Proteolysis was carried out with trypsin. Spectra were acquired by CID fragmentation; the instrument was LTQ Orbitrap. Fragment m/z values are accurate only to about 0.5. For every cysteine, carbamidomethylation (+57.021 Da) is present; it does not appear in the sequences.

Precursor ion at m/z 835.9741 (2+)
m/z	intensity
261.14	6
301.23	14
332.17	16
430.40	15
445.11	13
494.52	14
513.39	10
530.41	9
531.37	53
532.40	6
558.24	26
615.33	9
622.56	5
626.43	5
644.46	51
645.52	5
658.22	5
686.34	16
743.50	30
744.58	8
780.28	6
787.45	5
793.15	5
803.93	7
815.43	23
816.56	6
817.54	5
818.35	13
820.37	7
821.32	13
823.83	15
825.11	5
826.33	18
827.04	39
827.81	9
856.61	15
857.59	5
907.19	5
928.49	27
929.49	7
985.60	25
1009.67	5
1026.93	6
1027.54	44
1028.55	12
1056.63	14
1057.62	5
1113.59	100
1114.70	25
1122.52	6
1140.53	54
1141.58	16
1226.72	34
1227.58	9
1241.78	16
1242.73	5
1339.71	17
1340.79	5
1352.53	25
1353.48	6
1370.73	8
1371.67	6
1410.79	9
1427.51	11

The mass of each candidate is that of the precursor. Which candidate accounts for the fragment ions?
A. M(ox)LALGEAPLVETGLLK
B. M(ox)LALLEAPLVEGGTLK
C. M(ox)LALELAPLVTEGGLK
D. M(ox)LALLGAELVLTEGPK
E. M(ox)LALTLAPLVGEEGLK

D: M(ox)LALLGAELVLTEGPK.

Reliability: 99%
Fragment matches: 1113.59 (y11), 1140.53 (b11), 531.37 (y5), 644.46 (y6), 1027.54 (b10), 827.04 (parent-H2O^2+), 1226.72 (y12), 743.50 (y7), 928.49 (b9), 558.24 (b5), 1114.70 (y11 isotope), 985.60 (y9), 815.43 (b8), 1339.71 (y13), 332.17 (b3), 1241.78 (b12), 1141.58 (b11 isotope), 686.34 (b7), 430.40 (y4), 856.61 (y8), 301.23 (y3), 1056.63 (y10), 445.11 (b4), 1028.55 (b10 isotope), 513.39 (y5-H2O), 1410.79 (y14), 530.41 (a5), 615.33 (b6), 1227.58 (y12 isotope), 744.58 (y7 isotope), 1370.73 (b13), 929.49 (b9 isotope), 1371.67 (b13 isotope), 1122.52 (b11-H2O), 816.56 (b8 isotope), 261.14 (b2), 532.40 (y5 isotope), 626.43 (y6-H2O), 857.59 (y8 isotope), 1242.73 (b12 isotope), 645.52 (y6 isotope), 787.45 (a8), 1340.79 (y13 isotope), 1009.67 (b10-H2O), 1057.62 (y10 isotope)